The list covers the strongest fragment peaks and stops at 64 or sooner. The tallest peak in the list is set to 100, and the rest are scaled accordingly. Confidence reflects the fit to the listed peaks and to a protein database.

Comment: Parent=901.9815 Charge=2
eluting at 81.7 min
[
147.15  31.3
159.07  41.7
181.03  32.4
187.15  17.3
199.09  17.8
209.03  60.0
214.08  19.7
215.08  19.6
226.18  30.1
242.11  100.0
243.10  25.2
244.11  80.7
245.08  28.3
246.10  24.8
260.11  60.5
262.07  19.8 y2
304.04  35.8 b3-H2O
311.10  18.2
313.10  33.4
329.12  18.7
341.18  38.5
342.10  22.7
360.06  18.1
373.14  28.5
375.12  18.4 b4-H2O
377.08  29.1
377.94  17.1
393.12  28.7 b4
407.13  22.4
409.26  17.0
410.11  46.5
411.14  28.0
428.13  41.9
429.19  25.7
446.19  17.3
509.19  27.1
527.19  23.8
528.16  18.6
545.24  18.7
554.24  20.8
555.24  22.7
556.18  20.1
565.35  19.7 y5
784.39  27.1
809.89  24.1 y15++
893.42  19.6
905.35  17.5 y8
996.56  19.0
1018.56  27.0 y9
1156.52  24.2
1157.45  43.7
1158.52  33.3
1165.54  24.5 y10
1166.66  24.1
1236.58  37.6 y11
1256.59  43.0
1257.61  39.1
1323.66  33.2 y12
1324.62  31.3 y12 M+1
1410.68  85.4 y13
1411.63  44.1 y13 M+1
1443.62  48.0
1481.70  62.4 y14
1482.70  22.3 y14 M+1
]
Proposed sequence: SPHASSAFLNLIGFVSR
Estimated probability: 0.99
Modifications: none; Chemical formula: C82H127N23O23; Theoretical neutral mass: 1801.9475 Da; Precursor error: +0.5 ppm; Share of listed intensity explained: 26%; Bond coverage: 10 of 16; Residues the ladder does not order: S1-P2, N10-I12, G13-V15, S16-R17

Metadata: Enzyme: trypsin. Fragmentation technique: HCD. Low-resolution MS/MS; allow 0.5 m/z on fragment masses.